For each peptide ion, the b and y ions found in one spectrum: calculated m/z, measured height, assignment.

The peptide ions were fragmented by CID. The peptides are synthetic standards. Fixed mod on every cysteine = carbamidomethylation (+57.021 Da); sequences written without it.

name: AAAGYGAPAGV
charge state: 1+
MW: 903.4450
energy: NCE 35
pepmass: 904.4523
mz 343.198 | I 54 | id y4
mz 414.235 | I 5 | id y5
mz 434.203 | I 2 | id b5
mz 471.256 | I 14 | id y6
mz 491.225 | I 11 | id b6
mz 562.262 | I 100 | id b7
mz 634.320 | I 10 | id y7
mz 659.315 | I 9 | id b8
mz 691.341 | I 30 | id y8
mz 730.352 | I 48 | id b9
mz 762.378 | I 27 | id y9
mz 787.373 | I 34 | id b10
mz 833.415 | I 3 | id y10

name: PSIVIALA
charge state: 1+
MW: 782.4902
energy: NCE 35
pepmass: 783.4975
mz 298.176 | I 4 | id b3
mz 397.245 | I 15 | id b4
mz 486.329 | I 1 | id y5
mz 510.329 | I 25 | id b5
mz 581.366 | I 69 | id b6
mz 694.450 | I 100 | id b7

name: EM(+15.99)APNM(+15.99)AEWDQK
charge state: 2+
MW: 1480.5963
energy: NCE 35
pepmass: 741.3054
mz 275.171 | I 10 | id y2
mz 277.085 | I 3 | id b2
mz 348.122 | I 4 | id b3
mz 390.198 | I 18 | id y3
mz 559.218 | I 24 | id b5
mz 567.748 | I 100 | id y9²⁺
mz 576.278 | I 41 | id y4
mz 603.266 | I 41 | id y10²⁺
mz 676.784 | I 1 | id y11²⁺
mz 705.320 | I 20 | id y5
mz 706.253 | I 7 | id b6
mz 776.357 | I 21 | id y6
mz 777.291 | I 8 | id b7
mz 906.333 | I 5 | id b8
mz 923.393 | I 8 | id y7
mz 1037.436 | I 4 | id y8
mz 1092.412 | I 3 | id b9
mz 1134.488 | I 27 | id y9
mz 1205.526 | I 14 | id y10
mz 1207.439 | I 7 | id b10
mz 1335.498 | I 2 | id b11

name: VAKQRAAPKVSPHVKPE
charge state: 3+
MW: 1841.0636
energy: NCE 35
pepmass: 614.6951
mz 245.113 | I 20 | id y2
mz 305.171 | I 4 | id y5²⁺
mz 353.698 | I 3 | id y6²⁺
mz 373.208 | I 5 | id y3
mz 397.214 | I 2 | id y7²⁺
mz 411.751 | I 2 | id b8²⁺
mz 472.277 | I 2 | id y4
mz 475.798 | I 5 | id b9²⁺
mz 525.333 | I 9 | id b10²⁺
mz 559.322 | I 7 | id y10²⁺
mz 568.849 | I 6 | id b11²⁺
mz 583.367 | I 2 | id b5
mz 594.840 | I 3 | id y11²⁺
mz 654.405 | I 2 | id b6
mz 685.904 | I 12 | id b13²⁺
mz 706.388 | I 7 | id y6
mz 708.410 | I 1 | id y13²⁺
mz 725.442 | I 10 | id b7
mz 735.439 | I 25 | id b14²⁺
mz 772.439 | I 2 | id y14²⁺
mz 793.420 | I 4 | id y7
mz 799.486 | I 100 | id b15²⁺
mz 836.486 | I 4 | id y15²⁺
mz 848.012 | I 1 | id b16²⁺
mz 892.489 | I 4 | id y8
mz 950.589 | I 3 | id b9
mz 1049.658 | I 3 | id b10
mz 1136.690 | I 1 | id b11

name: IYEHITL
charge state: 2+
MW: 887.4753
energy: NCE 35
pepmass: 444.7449
mz 132.102 | I 11 | id y1
mz 233.150 | I 34 | id y2
mz 242.150 | I 2 | id y4²⁺
mz 277.155 | I 40 | id b2
mz 328.674 | I 5 | id b5²⁺
mz 346.234 | I 6 | id y3
mz 379.198 | I 57 | id b6²⁺
mz 388.203 | I 9 | id y6²⁺
mz 406.197 | I 3 | id b3
mz 483.293 | I 6 | id y4
mz 543.256 | I 15 | id b4
mz 612.335 | I 100 | id y5
mz 656.340 | I 39 | id b5
mz 757.388 | I 85 | id b6
mz 775.398 | I 48 | id y6